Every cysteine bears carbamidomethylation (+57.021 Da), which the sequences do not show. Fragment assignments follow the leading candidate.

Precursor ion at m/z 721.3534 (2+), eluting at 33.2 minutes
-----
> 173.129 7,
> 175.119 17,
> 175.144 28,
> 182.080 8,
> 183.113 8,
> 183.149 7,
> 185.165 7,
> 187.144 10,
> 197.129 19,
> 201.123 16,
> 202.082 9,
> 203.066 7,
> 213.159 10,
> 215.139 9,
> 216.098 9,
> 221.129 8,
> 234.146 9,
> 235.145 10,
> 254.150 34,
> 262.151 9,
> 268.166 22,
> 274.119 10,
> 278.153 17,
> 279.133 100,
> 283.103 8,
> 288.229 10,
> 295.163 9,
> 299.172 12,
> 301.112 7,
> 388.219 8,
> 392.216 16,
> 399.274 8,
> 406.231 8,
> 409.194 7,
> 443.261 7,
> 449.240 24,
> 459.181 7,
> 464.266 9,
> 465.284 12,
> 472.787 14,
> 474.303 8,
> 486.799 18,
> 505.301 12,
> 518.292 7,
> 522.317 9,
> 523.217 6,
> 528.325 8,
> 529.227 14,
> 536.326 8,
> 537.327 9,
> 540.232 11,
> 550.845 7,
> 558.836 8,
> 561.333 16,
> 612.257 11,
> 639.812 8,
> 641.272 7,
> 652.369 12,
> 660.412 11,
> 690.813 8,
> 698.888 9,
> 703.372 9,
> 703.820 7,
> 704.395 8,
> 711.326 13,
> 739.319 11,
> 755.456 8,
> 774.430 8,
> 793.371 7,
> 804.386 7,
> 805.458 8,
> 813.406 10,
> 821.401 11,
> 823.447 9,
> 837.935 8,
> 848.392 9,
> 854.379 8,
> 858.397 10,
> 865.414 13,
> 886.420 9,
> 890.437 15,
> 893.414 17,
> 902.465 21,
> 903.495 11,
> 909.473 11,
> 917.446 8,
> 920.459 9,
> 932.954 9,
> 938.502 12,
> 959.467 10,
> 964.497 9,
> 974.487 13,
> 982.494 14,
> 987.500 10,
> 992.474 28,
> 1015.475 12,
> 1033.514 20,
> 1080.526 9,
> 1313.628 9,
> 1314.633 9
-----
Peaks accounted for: 278.153 -> y2 +MK; 409.194 -> y3 +M; 540.232 -> y4 +M; 739.319 -> y6 +AQ; 1313.628 -> y12; 703.372 -> b7; 774.430 -> b8 +A; 902.465 -> b9 +Q; 1033.514 -> b10 +M; 523.217 -> y4-NH3; 1314.633 -> y12 isotope
Peptide call: KGGAIEFAQMMMK (confidence 90%)
Modifications: none
Monoisotopic mass: 1440.6927 Da
Precursor error: -0.3 ppm
Explained intensity: 11%
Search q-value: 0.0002
Source protein: WBP2 N-terminal like (WBP2NL, M3YY23)
Location: 99-111

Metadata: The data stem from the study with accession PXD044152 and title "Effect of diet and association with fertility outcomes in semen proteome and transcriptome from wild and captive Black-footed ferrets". The analysed material came from Mustela nigripes. Sample details: material: semen (pooled by diet group); method: C18 nanoLC 60 min, Orbitrap Exploris 480, data-dependent acquisition. The peptides result from digestion with trypsin.